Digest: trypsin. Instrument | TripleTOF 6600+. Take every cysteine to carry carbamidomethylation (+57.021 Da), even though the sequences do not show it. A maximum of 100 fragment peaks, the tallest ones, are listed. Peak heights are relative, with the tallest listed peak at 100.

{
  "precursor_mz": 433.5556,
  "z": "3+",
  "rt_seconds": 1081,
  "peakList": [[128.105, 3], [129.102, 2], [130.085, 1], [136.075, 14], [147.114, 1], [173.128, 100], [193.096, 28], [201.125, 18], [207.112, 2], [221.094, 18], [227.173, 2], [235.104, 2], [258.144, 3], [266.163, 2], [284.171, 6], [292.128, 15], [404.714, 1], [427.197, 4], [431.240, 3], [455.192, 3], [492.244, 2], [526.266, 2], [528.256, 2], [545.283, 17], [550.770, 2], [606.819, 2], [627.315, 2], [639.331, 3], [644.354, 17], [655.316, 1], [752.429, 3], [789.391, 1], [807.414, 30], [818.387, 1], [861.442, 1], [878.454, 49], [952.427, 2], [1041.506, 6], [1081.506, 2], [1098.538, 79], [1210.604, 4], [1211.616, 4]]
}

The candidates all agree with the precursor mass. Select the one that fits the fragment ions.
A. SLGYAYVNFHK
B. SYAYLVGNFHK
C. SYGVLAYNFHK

A

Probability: 0.99
Ions assigned: y1-H2O 129.102 | y1-NH3 130.085 | immonium Y 136.075 | y1 147.114 | a2 173.128 | int(GY-CO) 193.096 | b2 201.125 | int(GY) 221.094 | b3 258.144 | y2-H2O 266.163 | y2 284.171 | int(GYA) 292.128 | y3 431.240 | int(GYAY) 455.192 | b5 492.244 | y4-NH3 528.256 | y4 545.283 | y5-NH3 627.315 | y5 644.354 | b6 655.316 | y6 807.414 | y7-NH3 861.442 | y7 878.454 | y8 1041.506 | y9-NH3 1081.506 | y9 1098.538 | y10 1211.616